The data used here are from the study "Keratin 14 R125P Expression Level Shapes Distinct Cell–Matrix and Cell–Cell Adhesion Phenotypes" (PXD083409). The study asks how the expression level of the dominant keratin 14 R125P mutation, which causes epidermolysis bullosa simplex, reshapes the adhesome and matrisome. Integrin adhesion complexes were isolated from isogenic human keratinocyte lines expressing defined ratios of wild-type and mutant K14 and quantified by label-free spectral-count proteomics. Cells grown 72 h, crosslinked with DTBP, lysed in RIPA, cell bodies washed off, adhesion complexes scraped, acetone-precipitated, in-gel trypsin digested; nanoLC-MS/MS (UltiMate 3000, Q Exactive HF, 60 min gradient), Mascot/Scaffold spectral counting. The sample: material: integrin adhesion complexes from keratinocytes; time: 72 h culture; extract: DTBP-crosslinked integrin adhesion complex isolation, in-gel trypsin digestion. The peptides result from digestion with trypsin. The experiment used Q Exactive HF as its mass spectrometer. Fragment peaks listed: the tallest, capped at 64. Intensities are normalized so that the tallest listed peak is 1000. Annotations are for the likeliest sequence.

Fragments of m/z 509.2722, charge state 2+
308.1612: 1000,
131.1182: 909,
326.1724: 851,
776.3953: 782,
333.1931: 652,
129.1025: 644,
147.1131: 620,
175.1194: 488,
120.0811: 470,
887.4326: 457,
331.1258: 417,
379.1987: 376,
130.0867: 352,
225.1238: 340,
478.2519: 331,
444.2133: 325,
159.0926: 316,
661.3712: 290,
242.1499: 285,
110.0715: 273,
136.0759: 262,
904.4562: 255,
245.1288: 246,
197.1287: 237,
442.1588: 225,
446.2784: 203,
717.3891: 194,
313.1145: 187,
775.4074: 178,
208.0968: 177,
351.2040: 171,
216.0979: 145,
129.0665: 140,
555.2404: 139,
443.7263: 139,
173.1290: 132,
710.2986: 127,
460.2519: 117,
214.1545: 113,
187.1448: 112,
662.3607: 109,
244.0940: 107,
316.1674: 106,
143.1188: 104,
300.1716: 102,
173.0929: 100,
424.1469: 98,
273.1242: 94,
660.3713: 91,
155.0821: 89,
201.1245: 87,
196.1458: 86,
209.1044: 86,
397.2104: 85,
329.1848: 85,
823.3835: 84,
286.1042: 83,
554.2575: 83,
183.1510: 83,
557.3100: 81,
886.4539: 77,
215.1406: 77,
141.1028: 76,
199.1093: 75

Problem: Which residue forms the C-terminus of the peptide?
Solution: K (lysine).

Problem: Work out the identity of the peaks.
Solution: 129.1025 is y_1-18 | 130.0867 is y_1-17 | 147.1131 is y_1 | 159.0926 is imm(W) | 214.1545 is a_2 | 225.1238 is b_2-17 | 242.1499 is b_2 | 313.1145 is QDS-18 internal | 316.1674 is y_2-17 | 329.1848 is a_3 | 331.1258 is QDS internal | 333.1931 is y_2 | 443.7263 is y_7-18^2+ | 444.2133 is b_4 | 446.2784 is y_3 | 554.2575 is b_5-18 | 555.2404 is b_5-17 | 557.3100 is y_4-17 | 661.3712 is y_5 | 776.3953 is y_6 | 886.4539 is y_7-18 | 887.4326 is y_7-17 | 904.4562 is y_7

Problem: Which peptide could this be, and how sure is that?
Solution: LQDSQLWK [99%]

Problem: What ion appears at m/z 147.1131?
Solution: m/z 147.1131 is y_1: the last residue (K), charge 1+.

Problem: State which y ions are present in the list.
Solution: y1, y2, y3, y5, y6 and y7.

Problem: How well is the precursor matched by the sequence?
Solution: The m/z calculates to 509.2718, so the error is +0.7 ppm.